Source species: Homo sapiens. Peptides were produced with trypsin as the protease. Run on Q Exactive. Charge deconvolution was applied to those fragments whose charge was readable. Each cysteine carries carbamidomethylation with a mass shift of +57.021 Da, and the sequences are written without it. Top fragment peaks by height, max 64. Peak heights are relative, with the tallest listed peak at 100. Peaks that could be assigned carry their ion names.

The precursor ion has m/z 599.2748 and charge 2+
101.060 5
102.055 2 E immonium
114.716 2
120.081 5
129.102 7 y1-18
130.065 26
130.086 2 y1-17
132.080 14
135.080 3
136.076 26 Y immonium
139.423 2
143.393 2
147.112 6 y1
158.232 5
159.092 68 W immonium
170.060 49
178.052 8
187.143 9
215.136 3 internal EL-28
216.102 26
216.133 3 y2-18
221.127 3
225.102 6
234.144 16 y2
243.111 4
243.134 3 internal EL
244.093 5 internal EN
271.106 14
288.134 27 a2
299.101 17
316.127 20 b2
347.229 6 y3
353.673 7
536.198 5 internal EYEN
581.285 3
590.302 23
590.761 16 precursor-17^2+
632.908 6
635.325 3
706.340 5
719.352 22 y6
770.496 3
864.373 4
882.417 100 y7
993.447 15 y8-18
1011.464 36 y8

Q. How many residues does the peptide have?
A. 9 residues long.

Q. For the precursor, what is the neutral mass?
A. 1196.535 Da; that is (m/z − 1.00728) times 2.

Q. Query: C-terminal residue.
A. That is lysine (K).

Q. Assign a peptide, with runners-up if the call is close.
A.
- WEYENELSK, probability 99%

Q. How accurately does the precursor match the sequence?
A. The calculated m/z comes out at 599.2748, for an error of +0.1 ppm.